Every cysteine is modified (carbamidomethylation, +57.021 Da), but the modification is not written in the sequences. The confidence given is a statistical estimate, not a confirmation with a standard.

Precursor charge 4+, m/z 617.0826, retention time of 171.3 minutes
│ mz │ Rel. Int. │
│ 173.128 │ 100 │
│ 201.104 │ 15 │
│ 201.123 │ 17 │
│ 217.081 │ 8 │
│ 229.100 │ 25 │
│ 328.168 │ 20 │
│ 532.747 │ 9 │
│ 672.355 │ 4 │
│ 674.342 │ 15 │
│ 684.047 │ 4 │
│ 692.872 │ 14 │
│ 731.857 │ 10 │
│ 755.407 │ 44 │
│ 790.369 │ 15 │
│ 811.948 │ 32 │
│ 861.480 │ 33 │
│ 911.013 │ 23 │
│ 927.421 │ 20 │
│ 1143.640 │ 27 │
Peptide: SLDTPMVVLGTAHPVKFPEAVEK
Confidence in the match: 0.90
Monoisotopic mass: 2464.3036 Da
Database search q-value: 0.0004
Protein match: Threonine synthase (thrC, Q88MU7)
Taxon: Pseudomonas putida
Residues the ladder does not order: S1-L2, D3-M6, G10-H13, P14-F17, P18-K23
Peaks accounted for:
ion	m/z
y6	672.36
y10	1143.64
y14++	755.41
y15++	811.95
y16++	861.48
y17++	911.01
b2	201.12
y6-NH3++	328.17
a2	173.13
PM-CO internal	201.10
DT internal	217.08
PM internal	229.10

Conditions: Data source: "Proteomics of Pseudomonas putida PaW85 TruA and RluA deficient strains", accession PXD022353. The sample material stems from Pseudomonas putida KT2440. Conditions of this sample: strain: PaW85 (KT2440 isogenic); material: whole cells; genotype: wild type; medium: M9 glucose + casamino acids; time: mid-log phase. The protein sample was treated with trypsin for digestion. Acquired on LTQ Orbitrap XL.